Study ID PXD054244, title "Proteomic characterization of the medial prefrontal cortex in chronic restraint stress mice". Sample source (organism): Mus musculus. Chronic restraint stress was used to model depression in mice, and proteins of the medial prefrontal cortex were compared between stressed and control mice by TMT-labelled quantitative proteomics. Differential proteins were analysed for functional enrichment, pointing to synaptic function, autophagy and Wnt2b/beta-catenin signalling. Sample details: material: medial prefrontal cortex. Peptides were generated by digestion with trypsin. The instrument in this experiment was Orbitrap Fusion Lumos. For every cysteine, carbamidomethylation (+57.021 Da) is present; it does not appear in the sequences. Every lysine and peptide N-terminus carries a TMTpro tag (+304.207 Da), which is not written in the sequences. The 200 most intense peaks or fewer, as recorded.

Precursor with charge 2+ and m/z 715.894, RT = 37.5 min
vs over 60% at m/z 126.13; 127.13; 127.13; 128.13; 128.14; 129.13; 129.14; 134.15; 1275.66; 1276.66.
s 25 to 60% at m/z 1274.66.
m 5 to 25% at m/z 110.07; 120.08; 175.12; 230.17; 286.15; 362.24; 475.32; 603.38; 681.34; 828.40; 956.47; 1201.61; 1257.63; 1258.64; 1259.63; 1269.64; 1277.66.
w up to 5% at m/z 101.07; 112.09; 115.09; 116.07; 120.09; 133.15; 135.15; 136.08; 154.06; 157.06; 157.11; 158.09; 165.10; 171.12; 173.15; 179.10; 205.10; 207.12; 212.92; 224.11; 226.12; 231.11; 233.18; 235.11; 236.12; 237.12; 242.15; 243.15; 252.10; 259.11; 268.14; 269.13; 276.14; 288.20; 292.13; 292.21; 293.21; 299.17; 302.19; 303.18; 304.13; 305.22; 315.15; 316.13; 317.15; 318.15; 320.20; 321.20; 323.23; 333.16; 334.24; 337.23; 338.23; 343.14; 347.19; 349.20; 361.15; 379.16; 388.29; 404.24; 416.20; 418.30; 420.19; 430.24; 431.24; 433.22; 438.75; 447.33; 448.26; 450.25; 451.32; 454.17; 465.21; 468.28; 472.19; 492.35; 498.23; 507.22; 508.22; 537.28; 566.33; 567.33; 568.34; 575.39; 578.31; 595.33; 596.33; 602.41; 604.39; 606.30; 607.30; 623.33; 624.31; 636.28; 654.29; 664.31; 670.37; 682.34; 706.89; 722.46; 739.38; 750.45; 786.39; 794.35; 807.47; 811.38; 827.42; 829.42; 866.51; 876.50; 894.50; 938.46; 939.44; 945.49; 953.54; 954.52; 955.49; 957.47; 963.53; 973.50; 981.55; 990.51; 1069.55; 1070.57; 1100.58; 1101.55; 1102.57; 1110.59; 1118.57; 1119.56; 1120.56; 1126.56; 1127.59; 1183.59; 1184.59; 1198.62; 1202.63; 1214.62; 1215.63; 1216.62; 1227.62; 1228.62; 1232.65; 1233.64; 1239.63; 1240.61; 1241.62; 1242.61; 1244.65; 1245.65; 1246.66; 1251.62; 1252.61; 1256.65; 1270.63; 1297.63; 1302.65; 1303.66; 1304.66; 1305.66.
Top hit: GLQFGSSFQR
Estimated probability: 0.99
PTMs: only the fixed ones | Molecular formula: C58[13C]7H100N16[15N]2O18 | Calculated monoisotopic mass: 1429.7639 Da | Cleavages seen: 9 of 9 | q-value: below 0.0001 | Protein: Disks large-associated protein 2 (Dlgap2, Q8BJ42) | Position in protein: 800-809 | Organism: Mus musculus | Observed mass: 1429.773 Da | Order taken from the database: none
Fragment matches: 101.07: immonium Q, 112.09: immonium R-NH3, 120.08: immonium F, 126.13: tag reporter, 127.13: tag reporter, 127.13: tag reporter, 128.13: tag reporter, 128.14: tag reporter, 129.13: tag reporter, 129.14: tag reporter, 133.15: tag reporter, 134.15: tag reporter, 135.15: tag reporter, 157.11: y(1)-H2O, 158.09: y(1)-NH3, 175.12: y(1), 286.15: y(2)-NH3, 292.13: int FGS, 303.18: y(2), 305.22: whole tag, 333.16: int QFG, 334.24: a(1), 362.24: b(1), 379.16: int FGSS, 420.19: int QFGS, 433.22: y(3)-NH3, 447.33: a(2), 450.25: y(3), 475.32: b(2), 537.28: y(4), 575.39: a(3), 603.38: b(3), 604.39: b(3) isotope, 606.30: y(5)-H2O, 624.31: y(5), 664.31: y(6)-NH3, 681.34: y(6), 682.34: y(6) isotope, 706.89: precursor-H2O 2+, 722.46: a(4), 750.45: b(4), 807.47: b(5), 811.38: y(7)-NH3, 828.40: y(7), 866.51: a(6), 876.50: b(6)-H2O, 894.50: b(6), 938.46: y(8)-H2O, 939.44: y(8)-NH3, 953.54: a(7), 956.47: y(8), 957.47: y(8) isotope, 963.53: b(7)-H2O, 981.55: b(7), 1069.55: y(9), 1110.59: b(8)-H2O, 1239.63: b(9)-NH3